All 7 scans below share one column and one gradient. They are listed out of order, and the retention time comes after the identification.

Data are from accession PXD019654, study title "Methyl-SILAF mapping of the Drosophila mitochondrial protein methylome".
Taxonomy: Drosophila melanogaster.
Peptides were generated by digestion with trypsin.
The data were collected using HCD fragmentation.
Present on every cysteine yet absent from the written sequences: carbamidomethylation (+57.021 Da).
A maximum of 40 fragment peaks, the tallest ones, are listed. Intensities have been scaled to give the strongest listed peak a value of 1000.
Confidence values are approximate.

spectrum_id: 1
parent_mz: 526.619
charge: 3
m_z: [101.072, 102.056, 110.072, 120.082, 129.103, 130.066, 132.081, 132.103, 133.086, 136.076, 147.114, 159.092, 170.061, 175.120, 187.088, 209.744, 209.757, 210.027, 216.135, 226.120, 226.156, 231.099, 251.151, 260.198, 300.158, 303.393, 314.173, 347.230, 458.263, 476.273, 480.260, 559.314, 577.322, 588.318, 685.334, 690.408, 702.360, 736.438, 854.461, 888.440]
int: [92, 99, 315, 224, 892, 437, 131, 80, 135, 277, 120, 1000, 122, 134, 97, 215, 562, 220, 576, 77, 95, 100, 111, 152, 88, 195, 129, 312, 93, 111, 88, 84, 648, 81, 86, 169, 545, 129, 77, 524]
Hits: {"KPQSFNWLTESKL": 0.99}
Interpreted peaks:
101.072 Q immonium
102.056 E immonium
120.082 F immonium
132.103 y1
159.092 W immonium
216.135 internal SK
226.120 internal PQ
226.156 b2
231.099 internal TE
260.198 y2
347.230 y3
458.263 y4-H2O
476.273 y4
559.314 y5-H2O
577.322 y5
588.318 b5
685.334 b6-NH3
690.408 y6
702.360 b6
888.440 b7
Recorded at 116.2 min

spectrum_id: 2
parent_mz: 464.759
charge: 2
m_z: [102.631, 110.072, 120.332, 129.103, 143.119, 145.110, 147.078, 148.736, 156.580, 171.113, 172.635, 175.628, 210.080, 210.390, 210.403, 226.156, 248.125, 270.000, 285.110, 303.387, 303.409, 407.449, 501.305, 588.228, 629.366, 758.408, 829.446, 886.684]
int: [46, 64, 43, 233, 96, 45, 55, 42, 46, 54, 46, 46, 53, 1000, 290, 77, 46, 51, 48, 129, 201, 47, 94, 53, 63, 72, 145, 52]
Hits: {"VAEQPKEK": 0.99}
Interpreted peaks:
129.103 y1-H2O
143.119 a2
171.113 b2
501.305 y4
629.366 y5
758.408 y6
829.446 y7
Recorded at 30.7 min

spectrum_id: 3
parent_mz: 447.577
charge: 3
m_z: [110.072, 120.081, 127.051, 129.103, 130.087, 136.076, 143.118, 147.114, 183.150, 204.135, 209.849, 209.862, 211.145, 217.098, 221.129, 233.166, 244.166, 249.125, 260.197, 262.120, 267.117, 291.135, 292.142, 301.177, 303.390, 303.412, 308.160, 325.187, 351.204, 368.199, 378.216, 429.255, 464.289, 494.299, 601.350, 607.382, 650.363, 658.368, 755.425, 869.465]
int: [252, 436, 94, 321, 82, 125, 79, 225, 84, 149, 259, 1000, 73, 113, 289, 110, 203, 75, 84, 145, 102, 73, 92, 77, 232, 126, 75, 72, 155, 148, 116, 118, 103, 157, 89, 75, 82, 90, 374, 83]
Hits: {"NPLFNPGHIFGK": 0.99}
Interpreted peaks:
110.072 H immonium
120.081 F immonium
129.103 y1-H2O
130.087 y1-NH3
147.114 y1
204.135 y2
292.142 internal PGH
301.177 y5++
308.160 b3-NH3
325.187 b3
351.204 y3
378.216 y7++
464.289 y4
601.350 y5
658.368 y6
755.425 y7
869.465 y8
Recorded at 115.5 min

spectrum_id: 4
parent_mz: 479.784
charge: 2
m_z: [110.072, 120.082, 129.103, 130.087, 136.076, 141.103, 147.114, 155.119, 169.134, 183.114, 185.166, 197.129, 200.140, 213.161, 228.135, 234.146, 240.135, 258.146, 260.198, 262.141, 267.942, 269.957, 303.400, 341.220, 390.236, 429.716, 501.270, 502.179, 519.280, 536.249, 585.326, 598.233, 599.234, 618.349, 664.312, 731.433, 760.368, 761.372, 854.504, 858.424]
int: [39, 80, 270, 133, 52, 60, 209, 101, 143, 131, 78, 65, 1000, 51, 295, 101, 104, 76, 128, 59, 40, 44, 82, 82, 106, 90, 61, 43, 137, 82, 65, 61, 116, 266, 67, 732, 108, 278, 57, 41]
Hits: {"NILVEKDK": 0.99}
Interpreted peaks:
129.103 y1-H2O
130.087 y1-NH3
147.114 y1
185.166 internal LV-CO
200.140 a2
213.161 internal LV
228.135 b2
240.135 internal EK-H2O
258.146 internal EK
262.141 y2
341.220 b3
390.236 y3
501.270 y4-H2O
519.280 y4
618.349 y5
731.433 y6
Recorded at 51.2 min

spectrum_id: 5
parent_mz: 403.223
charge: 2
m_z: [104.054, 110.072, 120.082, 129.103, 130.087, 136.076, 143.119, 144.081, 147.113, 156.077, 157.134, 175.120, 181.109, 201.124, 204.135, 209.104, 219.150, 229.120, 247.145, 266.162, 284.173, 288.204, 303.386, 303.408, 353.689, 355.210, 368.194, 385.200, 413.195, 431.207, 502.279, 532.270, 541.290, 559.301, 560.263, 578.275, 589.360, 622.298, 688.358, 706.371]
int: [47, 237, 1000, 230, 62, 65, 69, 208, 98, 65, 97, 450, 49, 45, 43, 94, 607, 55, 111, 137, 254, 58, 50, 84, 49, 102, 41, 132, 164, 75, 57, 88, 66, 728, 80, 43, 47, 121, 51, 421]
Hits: {"VFGFAHK": 0.99}
Interpreted peaks:
110.072 H immonium
120.082 F immonium
129.103 y1-H2O
130.087 y1-NH3
147.113 y1
181.109 internal AH-CO
209.104 internal AH
219.150 a2
247.145 b2
266.162 y2-H2O
284.173 y2
353.689 y6++
355.210 y3
413.195 internal GFAH
502.279 y4
559.301 y5
706.371 y6
Recorded at 70.2 min

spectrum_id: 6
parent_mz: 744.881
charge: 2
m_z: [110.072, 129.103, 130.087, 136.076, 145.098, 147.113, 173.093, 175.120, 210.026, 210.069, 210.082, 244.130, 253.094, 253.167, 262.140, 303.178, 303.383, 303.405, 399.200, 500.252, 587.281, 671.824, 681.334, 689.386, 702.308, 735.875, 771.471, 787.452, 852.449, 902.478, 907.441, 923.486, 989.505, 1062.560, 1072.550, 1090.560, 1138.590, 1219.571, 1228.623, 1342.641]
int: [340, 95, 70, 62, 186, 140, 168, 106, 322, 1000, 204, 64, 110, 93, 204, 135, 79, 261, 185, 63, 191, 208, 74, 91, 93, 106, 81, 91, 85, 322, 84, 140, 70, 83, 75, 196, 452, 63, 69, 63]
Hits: {"LREIFQDSTHDK": 0.99}
Interpreted peaks:
110.072 H immonium
129.103 y1-H2O
130.087 y1-NH3
147.113 y1
244.130 y2-H2O
253.094 internal HD
253.167 b2-NH3
262.140 y2
399.200 y3
500.252 y4
587.281 y5
671.824 b11++
702.308 y6
735.875 parent-H2O++
787.452 b6
902.478 b7
989.505 b8
1062.560 a9
1072.550 b9-H2O
1090.560 b9
1219.571 y10
1342.641 b11
Recorded at 64.8 min

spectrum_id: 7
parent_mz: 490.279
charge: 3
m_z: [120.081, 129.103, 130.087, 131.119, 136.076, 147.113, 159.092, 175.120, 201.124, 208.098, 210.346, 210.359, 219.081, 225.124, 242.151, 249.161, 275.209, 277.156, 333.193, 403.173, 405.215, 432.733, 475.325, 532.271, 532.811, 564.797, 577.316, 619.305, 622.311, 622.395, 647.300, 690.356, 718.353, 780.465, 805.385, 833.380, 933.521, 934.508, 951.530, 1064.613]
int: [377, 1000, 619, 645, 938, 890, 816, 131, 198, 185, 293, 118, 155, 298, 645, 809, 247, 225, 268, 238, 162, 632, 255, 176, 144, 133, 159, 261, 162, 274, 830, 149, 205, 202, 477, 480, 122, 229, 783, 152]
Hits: {"LQYLGNGTFSIKK": 0.99}
Interpreted peaks:
120.081 F immonium
129.103 y1-H2O
130.087 y1-NH3
136.076 Y immonium
147.113 y1
201.124 internal SI
225.124 b2-NH3
242.151 b2
249.161 internal YL-CO
275.209 y2
277.156 internal YL
405.215 b3
475.325 y4
532.811 y10++
622.395 y5
780.465 y7
933.521 y9-H2O
934.508 y9-NH3
951.530 y9
1064.613 y10
Recorded at 93.9 min